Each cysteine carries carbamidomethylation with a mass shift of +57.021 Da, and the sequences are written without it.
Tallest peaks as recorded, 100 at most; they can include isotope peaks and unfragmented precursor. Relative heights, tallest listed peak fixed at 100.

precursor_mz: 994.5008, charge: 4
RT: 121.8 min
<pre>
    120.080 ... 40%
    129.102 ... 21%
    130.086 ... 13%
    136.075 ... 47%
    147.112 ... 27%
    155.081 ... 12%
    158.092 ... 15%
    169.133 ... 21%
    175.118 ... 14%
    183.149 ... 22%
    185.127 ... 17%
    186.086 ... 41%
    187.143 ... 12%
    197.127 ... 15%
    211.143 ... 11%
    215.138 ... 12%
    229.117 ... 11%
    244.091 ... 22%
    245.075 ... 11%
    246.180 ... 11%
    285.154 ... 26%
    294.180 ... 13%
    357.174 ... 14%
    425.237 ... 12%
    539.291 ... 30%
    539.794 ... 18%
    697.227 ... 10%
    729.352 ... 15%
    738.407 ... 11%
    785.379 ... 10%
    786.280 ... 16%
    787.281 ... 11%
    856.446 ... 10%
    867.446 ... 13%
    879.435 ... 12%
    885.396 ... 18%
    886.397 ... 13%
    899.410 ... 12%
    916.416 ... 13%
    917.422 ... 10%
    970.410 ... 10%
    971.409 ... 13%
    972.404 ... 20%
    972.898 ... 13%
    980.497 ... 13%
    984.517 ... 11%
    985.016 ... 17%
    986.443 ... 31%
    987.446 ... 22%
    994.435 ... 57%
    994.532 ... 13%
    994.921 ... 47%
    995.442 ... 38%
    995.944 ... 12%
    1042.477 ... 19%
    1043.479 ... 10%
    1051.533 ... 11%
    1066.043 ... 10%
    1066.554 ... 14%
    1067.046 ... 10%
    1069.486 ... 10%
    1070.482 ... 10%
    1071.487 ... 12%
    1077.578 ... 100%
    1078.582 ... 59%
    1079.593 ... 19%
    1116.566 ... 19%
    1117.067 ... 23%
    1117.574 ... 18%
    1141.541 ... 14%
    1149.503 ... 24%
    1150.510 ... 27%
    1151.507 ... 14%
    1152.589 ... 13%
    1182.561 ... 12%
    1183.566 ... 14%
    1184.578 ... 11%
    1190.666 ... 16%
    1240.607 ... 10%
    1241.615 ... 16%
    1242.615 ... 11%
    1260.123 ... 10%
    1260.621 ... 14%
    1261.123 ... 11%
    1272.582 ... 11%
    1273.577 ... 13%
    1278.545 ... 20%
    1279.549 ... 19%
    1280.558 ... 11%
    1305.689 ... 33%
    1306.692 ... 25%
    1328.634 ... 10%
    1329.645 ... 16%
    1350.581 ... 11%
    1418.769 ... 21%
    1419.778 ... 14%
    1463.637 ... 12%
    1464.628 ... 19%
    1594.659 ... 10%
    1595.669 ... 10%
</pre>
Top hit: NAVGSVSNPSEVVGPITCIDSYGGPVIDLPLEYTEVVK
Match confidence: 90%
Modifications: only the fixed ones; Chemical formula: C176H280N42O60S; Theoretical neutral mass: 3973.9871 Da; Intensity explained: 35%; Cleavages seen: 14 of 37; Taxon: Mus musculus; Precursor neutral mass: 3973.974 Da
Peak annotations: 147.112 -> y1, 246.180 -> y2, 738.407 -> y6, 867.446 -> y7, 1077.578 -> y9, 539.291 -> y9^2+, 1190.666 -> y10, 1305.689 -> y11, 1418.769 -> y12, 186.086 -> b2, 285.154 -> b3, 729.352 -> b8, 1042.477 -> b11, 1141.541 -> b12, 1240.607 -> b13, 129.102 -> y1-H2O, 130.086 -> y1-NH3, 158.092 -> a2, 425.237 -> int. PVID, 136.075 -> imm. Y, 539.794 -> y9^2+ iso1, 1043.479 -> b11 iso1, 1078.582 -> y9 iso1, 1079.593 -> y9 iso2, 1306.692 -> y11 iso1, 1419.778 -> y12 iso1

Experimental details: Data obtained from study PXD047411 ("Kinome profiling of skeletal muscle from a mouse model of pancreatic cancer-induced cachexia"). Sample species: Mus musculus. Recorded for this sample: strain: C57BL/6J; material: quadriceps muscle; extract: multiplexed kinase inhibitor bead enrichment. Digestion was done with trypsin. Spectra were recorded on Q Exactive HF using HCD fragmentation.